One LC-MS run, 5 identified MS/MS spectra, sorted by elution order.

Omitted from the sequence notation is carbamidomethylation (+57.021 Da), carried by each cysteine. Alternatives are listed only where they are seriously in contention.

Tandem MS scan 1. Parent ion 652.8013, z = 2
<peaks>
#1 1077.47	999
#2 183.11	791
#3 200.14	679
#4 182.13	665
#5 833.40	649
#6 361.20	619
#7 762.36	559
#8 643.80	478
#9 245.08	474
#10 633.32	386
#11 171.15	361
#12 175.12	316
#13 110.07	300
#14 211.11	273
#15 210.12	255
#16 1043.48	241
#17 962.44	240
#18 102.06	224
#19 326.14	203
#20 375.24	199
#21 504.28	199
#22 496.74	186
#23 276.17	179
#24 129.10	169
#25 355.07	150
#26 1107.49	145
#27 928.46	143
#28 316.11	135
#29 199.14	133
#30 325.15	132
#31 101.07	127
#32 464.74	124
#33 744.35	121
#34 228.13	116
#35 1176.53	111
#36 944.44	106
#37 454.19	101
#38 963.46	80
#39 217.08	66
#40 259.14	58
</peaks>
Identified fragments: y1 at 175.12 | y2 at 276.17 | y3 at 375.24 | y4 at 504.28 | y5 at 633.32 | y6 at 762.36 | y7 at 833.40 | y8 at 962.44 | y9 at 1077.47 | y10 at 1176.53 | b2 at 228.13 | y2-NH3 at 259.14 | y6-H2O at 744.35 | y8-H2O at 944.44 | b2-H2O at 210.12 | b2-NH3 at 211.11 | b3-H2O at 325.15 | b3-NH3 at 326.14 | b4-H2O at 454.19 | a1 at 101.07 | a2 at 200.14 | precursor-H2O 2+ at 643.80 | internal DE-CO at 217.08 | internal DE at 245.08 | internal DEA at 316.11 | E immonium at 102.06
Proposed sequence: QVDEAEEEVTR
Confidence: very strong, 99%
Calculated monoisotopic mass: 1303.5892 Da | Share of listed intensity explained: 64% | Backbone bonds with an ion: 10 of 10 | Measured neutral mass: 1303.588 Da

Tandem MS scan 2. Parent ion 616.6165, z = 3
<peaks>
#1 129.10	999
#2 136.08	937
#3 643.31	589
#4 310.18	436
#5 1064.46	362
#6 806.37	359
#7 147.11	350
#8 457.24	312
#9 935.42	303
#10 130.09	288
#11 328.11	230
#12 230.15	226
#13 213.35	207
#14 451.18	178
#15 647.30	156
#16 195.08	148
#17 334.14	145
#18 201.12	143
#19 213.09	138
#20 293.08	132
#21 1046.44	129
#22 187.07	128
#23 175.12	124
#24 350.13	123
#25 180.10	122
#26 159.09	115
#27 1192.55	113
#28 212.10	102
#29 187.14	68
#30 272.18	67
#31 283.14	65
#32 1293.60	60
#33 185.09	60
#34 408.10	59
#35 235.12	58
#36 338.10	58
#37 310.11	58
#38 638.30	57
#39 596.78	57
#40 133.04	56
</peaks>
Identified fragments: y1 at 147.11 | y2 at 310.18 | y3 at 457.24 | y5 at 643.31 | y6 at 806.37 | y7 at 935.42 | y8 at 1064.46 | y9 at 1192.55 | y9 2+ at 596.78 | y10 at 1293.60 | y10 2+ at 647.30 | b2 at 212.10 | y1-H2O at 129.10 | y1-NH3 at 130.09 | y8-H2O at 1046.44 | y10-H2O 2+ at 638.30 | b2-NH3 at 195.08 | b3-NH3 at 310.11 | internal PD-CO at 185.09 | internal GE at 187.07 | internal PD at 213.09 | internal TK at 230.15 | internal PDD at 328.11 | internal GEF at 334.14 | internal EYG at 350.13 | Y immonium at 136.08
Proposed sequence: NPDDITKEEYGEFYK
Confidence: very strong, 99%
Calculated monoisotopic mass: 1846.8261 Da | Share of listed intensity explained: 83% | Backbone bonds with an ion: 10 of 14 | Measured neutral mass: 1846.828 Da

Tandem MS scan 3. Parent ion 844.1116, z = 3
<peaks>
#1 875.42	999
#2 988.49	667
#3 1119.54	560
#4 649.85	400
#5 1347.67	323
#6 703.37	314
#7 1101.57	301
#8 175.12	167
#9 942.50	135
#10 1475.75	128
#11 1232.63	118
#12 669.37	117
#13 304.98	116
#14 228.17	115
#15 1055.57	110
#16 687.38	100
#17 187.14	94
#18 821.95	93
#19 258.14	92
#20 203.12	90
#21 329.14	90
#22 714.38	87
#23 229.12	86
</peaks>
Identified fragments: y1 at 175.12 | y6 at 703.37 | y8 at 875.42 | y9 at 988.49 | y10 at 1119.54 | y11 at 1232.63 | y12 at 1347.67 | y13 at 1475.75 | b3 at 258.14 | b7 at 714.38 | b9 at 942.50 | b10 at 1055.57 | b12 2+ at 649.85 | internal VK at 228.17 | internal VE at 229.12 | internal VND at 329.14
Proposed sequence: SAVKVNDVEIKDIMIGDEASQLR
Confidence: very strong, 99%
Calculated monoisotopic mass: 2529.3109 Da | Share of listed intensity explained: 83% | Backbone bonds with an ion: 11 of 22 | Measured neutral mass: 2529.313 Da

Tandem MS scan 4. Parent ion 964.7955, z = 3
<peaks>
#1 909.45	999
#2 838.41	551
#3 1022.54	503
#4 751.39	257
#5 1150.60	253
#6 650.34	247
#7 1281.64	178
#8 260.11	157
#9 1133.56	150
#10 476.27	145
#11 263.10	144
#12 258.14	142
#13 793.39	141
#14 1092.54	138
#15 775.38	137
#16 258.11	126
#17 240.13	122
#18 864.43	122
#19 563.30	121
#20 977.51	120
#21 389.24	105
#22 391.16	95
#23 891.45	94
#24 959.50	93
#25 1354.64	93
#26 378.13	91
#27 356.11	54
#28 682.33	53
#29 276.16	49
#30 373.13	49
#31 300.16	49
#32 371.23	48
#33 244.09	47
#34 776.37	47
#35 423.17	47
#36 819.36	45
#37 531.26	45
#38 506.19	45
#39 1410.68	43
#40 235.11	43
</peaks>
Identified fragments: y2 at 276.16 | y3 at 389.24 | y4 at 476.27 | y5 at 563.30 | y6 at 650.34 | y7 at 751.39 | y8 at 838.41 | y9 at 909.45 | y10 at 1022.54 | y11 at 1150.60 | y12 at 1281.64 | y13 at 1410.68 | b2 at 258.14 | b3 at 371.23 | b4 at 531.26 | b6 at 793.39 | b7 at 864.43 | b8 at 977.51 | b9 at 1092.54 | b11 at 1354.64 | y9-H2O at 891.45 | y11-NH3 at 1133.56 | b2-H2O at 240.13 | b6-H2O at 775.38 | b6-NH3 at 776.37 | b8-H2O at 959.50 | internal DF-CO at 235.11 | internal DQ at 244.09 | internal QE at 258.11 | internal MQ at 260.11 | internal DF at 263.10 | internal ALD at 300.16 | internal DQE at 373.13 | internal DFD at 378.13 | internal FDQ at 391.16 | internal CYV at 423.17 | internal DFDQ at 506.19
Proposed sequence: EKLCYVALDFDQEMQIASTSSSLEK
Confidence: very strong, 99%
Calculated monoisotopic mass: 2891.3569 Da | Share of listed intensity explained: 97% | Backbone bonds with an ion: 20 of 24 | Measured neutral mass: 2891.365 Da

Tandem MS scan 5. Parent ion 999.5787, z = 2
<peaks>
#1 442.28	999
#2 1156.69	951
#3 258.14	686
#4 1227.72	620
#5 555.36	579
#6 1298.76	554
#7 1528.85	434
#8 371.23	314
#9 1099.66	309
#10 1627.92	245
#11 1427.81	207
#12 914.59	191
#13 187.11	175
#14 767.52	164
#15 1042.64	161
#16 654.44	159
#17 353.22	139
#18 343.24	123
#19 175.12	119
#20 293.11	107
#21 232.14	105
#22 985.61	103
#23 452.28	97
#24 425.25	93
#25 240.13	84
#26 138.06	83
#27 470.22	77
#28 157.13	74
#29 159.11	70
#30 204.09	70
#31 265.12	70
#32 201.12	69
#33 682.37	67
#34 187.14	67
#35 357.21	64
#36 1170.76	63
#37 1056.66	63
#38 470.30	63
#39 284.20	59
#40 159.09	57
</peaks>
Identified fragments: y1 at 175.12 | y2 at 232.14 | y4 at 442.28 | y5 at 555.36 | y7 at 767.52 | y8 at 914.59 | y9 at 985.61 | y10 at 1042.64 | y11 at 1099.66 | y12 at 1156.69 | y13 at 1227.72 | y14 at 1298.76 | y15 at 1427.81 | y16 at 1528.85 | y17 at 1627.92 | b2 at 187.11 | b3 at 258.14 | b4 at 371.23 | b5 at 470.30 | y4-NH3 at 425.25 | b3-H2O at 240.13 | b4-H2O at 353.22 | b7-H2O at 682.37 | a2 at 159.11 | a4 at 343.24 | internal VT at 201.12 | internal VAI at 284.20
Proposed sequence: SVAIVTEAAGGGAFLVLPLGR
Confidence: strong, 90%
Calculated monoisotopic mass: 1997.1310 Da | Share of listed intensity explained: 88% | Backbone bonds with an ion: 17 of 20 | Measured neutral mass: 1997.143 Da

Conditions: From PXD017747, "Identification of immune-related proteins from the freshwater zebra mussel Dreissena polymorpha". Origin (species): Dreissena polymorpha. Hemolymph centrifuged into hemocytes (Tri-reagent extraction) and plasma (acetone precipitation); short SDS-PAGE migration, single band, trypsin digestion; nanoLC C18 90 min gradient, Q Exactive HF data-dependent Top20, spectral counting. The peptides come from proteins digested with trypsin. Source instrument: Q Exactive HF.